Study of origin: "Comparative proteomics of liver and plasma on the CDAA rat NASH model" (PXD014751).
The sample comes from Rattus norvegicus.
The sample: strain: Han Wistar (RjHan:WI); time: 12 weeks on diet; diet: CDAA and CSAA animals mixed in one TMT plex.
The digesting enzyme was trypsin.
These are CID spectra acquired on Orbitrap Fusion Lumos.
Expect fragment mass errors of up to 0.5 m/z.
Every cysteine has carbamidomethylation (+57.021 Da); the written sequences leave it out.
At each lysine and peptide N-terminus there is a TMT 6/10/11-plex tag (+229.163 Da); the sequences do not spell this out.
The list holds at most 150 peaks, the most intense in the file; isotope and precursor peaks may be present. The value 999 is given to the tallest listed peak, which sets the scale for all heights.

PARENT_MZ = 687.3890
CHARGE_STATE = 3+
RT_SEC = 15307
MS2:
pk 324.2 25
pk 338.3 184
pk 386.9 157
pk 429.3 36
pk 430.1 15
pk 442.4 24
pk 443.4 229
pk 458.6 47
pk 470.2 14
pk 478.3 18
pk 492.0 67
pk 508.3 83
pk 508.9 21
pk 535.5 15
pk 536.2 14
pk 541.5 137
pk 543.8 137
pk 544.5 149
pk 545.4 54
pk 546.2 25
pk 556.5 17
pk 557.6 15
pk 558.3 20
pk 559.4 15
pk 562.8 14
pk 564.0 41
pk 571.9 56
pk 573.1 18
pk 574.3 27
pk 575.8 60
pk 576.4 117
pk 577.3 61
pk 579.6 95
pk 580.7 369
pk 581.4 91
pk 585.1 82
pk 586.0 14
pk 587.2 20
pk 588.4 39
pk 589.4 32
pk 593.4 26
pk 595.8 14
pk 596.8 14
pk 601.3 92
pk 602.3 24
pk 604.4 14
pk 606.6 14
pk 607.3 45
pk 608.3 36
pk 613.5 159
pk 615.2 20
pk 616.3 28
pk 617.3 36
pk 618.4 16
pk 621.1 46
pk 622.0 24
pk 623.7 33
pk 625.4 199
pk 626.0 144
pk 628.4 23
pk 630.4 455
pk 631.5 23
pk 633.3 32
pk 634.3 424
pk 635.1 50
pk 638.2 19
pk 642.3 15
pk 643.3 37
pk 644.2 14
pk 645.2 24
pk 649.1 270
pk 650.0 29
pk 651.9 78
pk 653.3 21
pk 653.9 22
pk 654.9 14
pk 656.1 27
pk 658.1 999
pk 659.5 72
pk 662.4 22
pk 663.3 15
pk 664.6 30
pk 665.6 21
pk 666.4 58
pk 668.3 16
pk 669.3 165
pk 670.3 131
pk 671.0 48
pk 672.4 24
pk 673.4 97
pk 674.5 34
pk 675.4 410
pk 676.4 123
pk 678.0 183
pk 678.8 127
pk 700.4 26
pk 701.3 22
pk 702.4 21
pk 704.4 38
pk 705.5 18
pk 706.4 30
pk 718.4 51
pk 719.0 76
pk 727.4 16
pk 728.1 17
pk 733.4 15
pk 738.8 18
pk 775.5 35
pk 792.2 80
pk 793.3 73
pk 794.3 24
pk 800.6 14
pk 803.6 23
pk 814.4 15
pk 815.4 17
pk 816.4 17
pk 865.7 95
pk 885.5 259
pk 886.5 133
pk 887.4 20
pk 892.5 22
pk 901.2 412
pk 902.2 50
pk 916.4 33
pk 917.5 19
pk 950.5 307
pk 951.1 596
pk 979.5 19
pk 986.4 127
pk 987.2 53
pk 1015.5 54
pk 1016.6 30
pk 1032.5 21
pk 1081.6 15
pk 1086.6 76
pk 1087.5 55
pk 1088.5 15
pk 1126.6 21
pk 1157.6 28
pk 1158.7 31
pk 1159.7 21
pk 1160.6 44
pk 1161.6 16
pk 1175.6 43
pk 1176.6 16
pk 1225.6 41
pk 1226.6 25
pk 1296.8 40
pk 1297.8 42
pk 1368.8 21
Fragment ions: b4++ (338.3), b5++ (386.9), b2+ (429.3), b6++ (443.4), b8++ (541.5), b3+ (576.4), b9++ (585.1), y6+ (607.3), b10-H2O++ (625.4), b10++ (634.3), b4+ (675.4), b4+ 13C (676.4), b11++ (678.0), y7+ (706.4), b13++ (792.2), b14++ (865.7), b6+ (885.5), b6+ 13C (886.5), y9+ (892.5), b15++ (901.2), b16++ (950.5), b17++ (986.4), y12+ (1175.6), y12+ 13C (1176.6)
Match: AQFVPLPVSVSVEFAVAA, probability 0.90
Mods: only the fixed ones
Molecular formula: C95[13C]4H155N20[15N]O26
Calculated monoisotopic mass: 2059.1557 Da
Precursor mass error: -5.1 ppm
Intensity explained: 34%
Organism: Bos taurus
Cleavage: one end was not made by the enzyme
Residues whose order the peaks leave open: A1-Q2, P7-V8